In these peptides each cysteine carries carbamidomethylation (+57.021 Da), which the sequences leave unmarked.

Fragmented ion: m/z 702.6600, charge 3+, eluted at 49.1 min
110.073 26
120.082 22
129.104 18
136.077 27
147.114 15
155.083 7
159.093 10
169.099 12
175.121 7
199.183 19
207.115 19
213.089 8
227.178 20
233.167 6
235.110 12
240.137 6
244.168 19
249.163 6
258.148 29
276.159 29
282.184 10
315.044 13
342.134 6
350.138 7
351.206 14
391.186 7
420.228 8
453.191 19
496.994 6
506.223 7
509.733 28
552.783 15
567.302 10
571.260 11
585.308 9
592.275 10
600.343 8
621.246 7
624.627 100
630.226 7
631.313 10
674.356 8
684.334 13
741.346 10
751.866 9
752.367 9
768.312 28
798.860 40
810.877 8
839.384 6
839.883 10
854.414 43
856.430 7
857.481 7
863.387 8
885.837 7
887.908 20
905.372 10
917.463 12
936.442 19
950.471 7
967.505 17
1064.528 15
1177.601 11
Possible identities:
1. AYPPGPGLYGDIHFDDDEK | 99%
Chemical formula: C96H132N22O32; Calculated mass: 2104.9378 Da; Error: +9.7 ppm; Share of listed intensity explained: 50%; From protein: Stromelysin-2 (MMP10, P09238); Taxon: Homo sapiens; Precursor neutral mass: 2104.958 Da; Stretches of unproven order: A1-Y2, P6-D11
Annotation:
y1	147.114
y2	276.159
y3	391.186
y5	621.246
y6	768.312
y7	905.372
y7^2	453.191
y8^2	509.733
y14^2	810.877
y15^2	839.384
y16^2	887.908
y16^3	592.275
y17^2	936.442
y17^3	624.627
b2	235.110
y1-H2O	129.104
y2-H2O	258.148
a2	207.115
PGPGLY internal	585.308
immonium H	110.073
immonium F	120.082
immonium Y	136.077
y15^2 isotope	839.883

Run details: The sample analysed here came from Homo sapiens. Fragmentation method: HCD.